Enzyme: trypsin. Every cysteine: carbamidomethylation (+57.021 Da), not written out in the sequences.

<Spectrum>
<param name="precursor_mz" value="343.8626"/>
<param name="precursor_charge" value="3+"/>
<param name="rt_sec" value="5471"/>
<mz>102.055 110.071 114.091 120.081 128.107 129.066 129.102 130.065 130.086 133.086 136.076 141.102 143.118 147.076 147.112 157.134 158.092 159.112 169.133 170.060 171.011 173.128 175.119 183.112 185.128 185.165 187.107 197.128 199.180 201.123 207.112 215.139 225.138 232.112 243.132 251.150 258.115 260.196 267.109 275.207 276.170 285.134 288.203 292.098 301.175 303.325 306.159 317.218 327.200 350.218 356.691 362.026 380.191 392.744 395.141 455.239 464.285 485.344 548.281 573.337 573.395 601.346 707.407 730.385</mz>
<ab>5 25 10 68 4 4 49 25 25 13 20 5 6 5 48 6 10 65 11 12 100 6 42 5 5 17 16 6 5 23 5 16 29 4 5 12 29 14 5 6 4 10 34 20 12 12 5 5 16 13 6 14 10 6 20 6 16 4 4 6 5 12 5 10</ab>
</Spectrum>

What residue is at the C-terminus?
Lysine [K].

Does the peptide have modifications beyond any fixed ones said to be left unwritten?
Modifications to report: none.

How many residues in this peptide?
Number of residues: 9.

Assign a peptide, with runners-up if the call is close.
SVLEHFGIK [very high]

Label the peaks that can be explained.
y1 = 147.112, y2 = 260.196, y3 = 317.218, y3++ = 159.112, y4 = 464.285, y5 = 601.346, y5++ = 301.175, y6 = 730.385, b2 = 187.107, y1-H2O = 129.102, y1-NH3 = 130.086, y6-H2O++ = 356.691, b5-H2O = 548.281, internal LEH = 380.191, internal HFGI = 455.239, imm(E) = 102.055, imm(H) = 110.071, imm(F) = 120.081

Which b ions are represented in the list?
b2.

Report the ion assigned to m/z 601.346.
The peak at m/z 601.346 comes from y5, that is, the last 5 residues (HFGIK), charge 1+.

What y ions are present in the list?
y1, y2, y3, y4, y5 and y6.